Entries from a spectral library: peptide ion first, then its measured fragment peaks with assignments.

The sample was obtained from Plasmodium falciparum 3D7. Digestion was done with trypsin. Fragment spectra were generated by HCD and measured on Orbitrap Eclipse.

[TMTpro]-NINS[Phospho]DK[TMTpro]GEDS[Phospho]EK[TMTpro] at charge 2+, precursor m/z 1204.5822
(419.258, 100.0)(b1) (305.214, 93.1)(intact tag) (230.170, 64.9) (1106.606, 63.8) (451.320, 55.7)(y1) (388.288, 55.2) (181.586, 47.9) (830.433, 46.4)(b5-98)
(649.385, 44.4)(y3-98) (646.385, 43.6)(b3) (532.342, 37.9)(b2) (1115.610, 35.2) (580.363, 31.0)(y2) (950.476, 28.7)(y6-98) (504.347, 27.9)(a2) (1382.775, 26.6)(y7-98)
(764.411, 24.3)(y4-98) (715.406, 22.7)(b4-98) (233.180, 22.0) (848.444, 21.1) (232.177, 19.5) (1098.098, 17.9) (667.395, 17.3) (391.263, 16.8)(a1)
(1563.822, 12.8)(b9-98) (782.418, 10.8)(b9-98^2) (173.149, 10.7) (1097.598, 10.5) (1262.736, 10.1)(b6-98) (734.403, 10.1)(internal DK[TMTpro]GE) (179.169, 10.0) (893.454, 9.1)(y5-98)
(1448.795, 9.1)(b8-98) (783.918, 8.6) (1092.609, 8.3) (1234.741, 7.8) (1680.866, 7.7) (932.465, 7.7) (562.353, 7.6)(y2-18) (691.893, 7.3)(y7-98^2)
Probability: 0.99

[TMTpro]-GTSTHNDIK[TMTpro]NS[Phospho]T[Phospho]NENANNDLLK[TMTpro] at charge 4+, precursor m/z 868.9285
(451.320, 100.0)(y1) (564.404, 65.0)(y2) (509.250, 36.0)(b7^2) (110.071, 27.3)(imm(H)) (677.488, 26.2)(y3) (305.214, 23.1)(intact tag) (651.364, 21.6)(b4) (230.170, 20.5)
(388.288, 19.8) (181.586, 18.6) (1017.493, 14.2)(b7) (839.466, 14.0)(b10^2 isotope) (792.515, 12.9)(y4) (633.353, 12.2)(b4-18) (782.444, 12.2)(b9^2 isotope) (730.043, 11.6)
(451.736, 11.4)(b6^2) (862.084, 10.5) (856.408, 9.7) (781.944, 9.1)(b9^2) (550.316, 7.9)(b3) (788.423, 7.9)(b5) (906.558, 7.6)(y5) (838.964, 7.5)(b10^2)
(394.715, 7.4)(b5^2) (380.717, 6.5) (232.176, 6.2) (521.966, 6.2) (1021.602, 6.2)(y6 isotope) (582.986, 5.8) (723.706, 5.7) (1020.601, 5.6)(y6)
(861.751, 5.5) (691.695, 5.3) (559.645, 5.3)(b10^3) (760.427, 5.2)(a5) (362.235, 5.2)(b1) (753.391, 5.2) (230.077, 5.2)(internal ND) (902.464, 5.0)(b6)
Probability: 0.99

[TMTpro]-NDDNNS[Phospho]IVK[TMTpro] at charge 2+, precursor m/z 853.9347
(451.320, 100.0)(y1) (804.946, 88.4)(precursor-98^2) (649.312, 55.9)(b3) (946.419, 51.7)(b6-98) (230.170, 51.2) (550.389, 47.0)(y2) (305.215, 43.0)(intact tag) (813.951, 37.7)
(1059.502, 37.2)(b7-98) (534.285, 36.0)(b2) (877.397, 35.6)(b5) (1448.745, 28.4) (732.494, 27.2)(y4-98) (181.586, 26.6) (1453.762, 25.8) (1158.570, 25.0)(b8-98)
(1447.748, 23.7) (419.258, 21.6)(b1) (1452.756, 21.4) (763.355, 20.9)(b4) (796.434, 20.5) (1451.754, 18.7) (388.288, 18.6) (663.473, 18.0)(y3)
(233.180, 16.3) (960.580, 15.9)(y6-98) (1031.506, 15.8) (846.537, 14.9)(y5-98) (1436.740, 14.1) (795.941, 13.4) (1176.581, 12.7) (1430.723, 12.2)
(964.428, 12.2) (232.177, 11.1) (1471.772, 11.0) (1435.737, 10.3) (1466.752, 9.5) (1434.733, 8.7) (1077.511, 8.5) (391.263, 8.0)(a1)
Probability: 0.99

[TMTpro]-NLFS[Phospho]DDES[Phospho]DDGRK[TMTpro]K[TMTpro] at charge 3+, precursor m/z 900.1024
(835.120, 100.0) (419.258, 44.0)(b1) (1171.609, 41.5) (181.583, 40.5) (548.877, 32.9)(y4^2) (841.123, 32.3) (305.214, 27.5)(intact tag) (834.786, 26.9)
(230.170, 25.3) (829.117, 25.0) (763.437, 22.9)(y8-98^2 isotope) (762.935, 21.6)(y8-98^2) (606.891, 21.1)(y5^2 isotope) (532.342, 20.5)(b2) (451.320, 19.7)(y1) (1163.097, 16.7)
(388.288, 16.4) (606.390, 15.8)(y5^2) (1165.102, 15.7) (820.952, 15.0)(y9-98^2 isotope) (233.180, 14.5) (978.485, 14.3)(b6-98) (820.451, 13.6)(y9-98^2) (863.459, 13.2)(b5-98)
(936.610, 12.6) (941.626, 12.5) (867.779, 12.2) (679.409, 11.5)(b3) (1407.604, 11.4) (1096.745, 11.3)(y4) (1171.110, 10.7) (1183.121, 10.2)
(504.346, 9.9)(a2) (754.430, 9.8) (1180.613, 9.8) (748.432, 8.6)(b4-98) (1369.743, 8.5) (986.508, 8.5) (1162.599, 8.4) (912.975, 8.2)
Probability: 0.99

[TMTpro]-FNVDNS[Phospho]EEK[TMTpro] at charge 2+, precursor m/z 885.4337
(836.446, 100.0)(precursor-98^2) (780.421, 79.6)(b4) (305.214, 72.8)(intact tag) (451.320, 72.3)(y1) (566.326, 69.1)(b2) (452.283, 63.1)(b1) (892.470, 60.9)(y5-98) (230.170, 56.9)
(845.451, 46.9) (1517.762, 44.8) (181.583, 39.6) (778.428, 36.9)(y4-98) (665.394, 36.8)(b3) (1511.748, 35.4) (424.288, 35.2)(a1) (894.464, 33.5)(b5)
(388.288, 30.9) (580.363, 27.1)(y2) (1510.747, 27.1) (1514.757, 24.1) (1516.762, 24.1) (637.400, 23.5)(a3) (709.405, 22.9)(y3) (1007.496, 21.7)(y6-98)
(1239.583, 18.1) (963.485, 17.2)(b6-98) (1221.579, 16.5)(b8-98) (1220.608, 16.0)(y8-98) (1092.528, 15.9)(b7-98) (538.331, 15.6)(a2) (232.176, 15.0) (1499.745, 14.5)
(1493.734, 12.3) (1106.564, 12.0)(y7-98) (1498.748, 11.6) (1535.777, 11.3) (910.480, 11.2) (827.439, 11.1) (1528.758, 10.5) (1496.734, 9.9)
Probability: 0.99